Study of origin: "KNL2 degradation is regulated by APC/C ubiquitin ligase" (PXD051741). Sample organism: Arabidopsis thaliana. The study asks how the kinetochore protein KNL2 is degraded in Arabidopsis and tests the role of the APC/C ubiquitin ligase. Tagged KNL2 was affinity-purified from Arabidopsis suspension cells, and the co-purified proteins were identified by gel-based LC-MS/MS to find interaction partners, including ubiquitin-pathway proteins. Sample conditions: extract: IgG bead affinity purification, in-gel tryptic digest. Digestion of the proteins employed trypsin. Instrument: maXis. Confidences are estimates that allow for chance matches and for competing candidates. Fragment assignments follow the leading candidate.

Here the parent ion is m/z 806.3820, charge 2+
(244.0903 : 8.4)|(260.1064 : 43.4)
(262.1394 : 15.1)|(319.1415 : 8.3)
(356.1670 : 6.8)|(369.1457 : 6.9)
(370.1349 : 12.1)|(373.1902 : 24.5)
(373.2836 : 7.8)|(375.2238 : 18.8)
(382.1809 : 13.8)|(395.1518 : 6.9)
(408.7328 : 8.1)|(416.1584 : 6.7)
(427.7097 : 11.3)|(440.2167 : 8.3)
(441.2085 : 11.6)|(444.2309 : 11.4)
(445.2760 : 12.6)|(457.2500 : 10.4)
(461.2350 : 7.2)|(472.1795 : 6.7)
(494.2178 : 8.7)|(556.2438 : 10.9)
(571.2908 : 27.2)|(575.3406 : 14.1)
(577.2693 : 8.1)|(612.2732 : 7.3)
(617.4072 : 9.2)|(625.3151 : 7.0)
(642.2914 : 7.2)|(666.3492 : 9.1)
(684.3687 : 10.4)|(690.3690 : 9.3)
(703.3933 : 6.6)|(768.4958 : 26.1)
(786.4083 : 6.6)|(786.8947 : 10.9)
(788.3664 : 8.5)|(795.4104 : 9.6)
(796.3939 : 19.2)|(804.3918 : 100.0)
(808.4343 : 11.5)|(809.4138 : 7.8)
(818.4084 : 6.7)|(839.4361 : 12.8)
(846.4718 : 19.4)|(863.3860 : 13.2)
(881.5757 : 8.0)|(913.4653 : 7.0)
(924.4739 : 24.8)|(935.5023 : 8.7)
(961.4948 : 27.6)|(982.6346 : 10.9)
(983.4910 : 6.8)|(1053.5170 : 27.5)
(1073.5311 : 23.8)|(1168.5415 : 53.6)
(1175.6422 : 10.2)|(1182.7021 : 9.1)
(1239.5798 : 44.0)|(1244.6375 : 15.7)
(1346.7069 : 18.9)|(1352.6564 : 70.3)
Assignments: b2 at 260.1064, y2 at 262.1394, b3-NH3 at 356.1670, b3 at 373.1902, y3 at 375.2238, b4 at 444.2309, y5 at 575.3406, y6 at 690.3690, y8 at 924.4739, y9 at 1053.5170, y10 at 1168.5415, y11 at 1239.5798, y12 at 1352.6564
Candidate: MQLADESFDTVLDK
Confidence in the match: 99%
Mods: none; Formula: C69H110N16O26S; Monoisotopic mass: 1610.7498 Da; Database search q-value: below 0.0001; Observed mass: 1610.749 Da; Residues whose order the peaks leave open: M1-Q2, S7-F8, T10-V11, D13-K14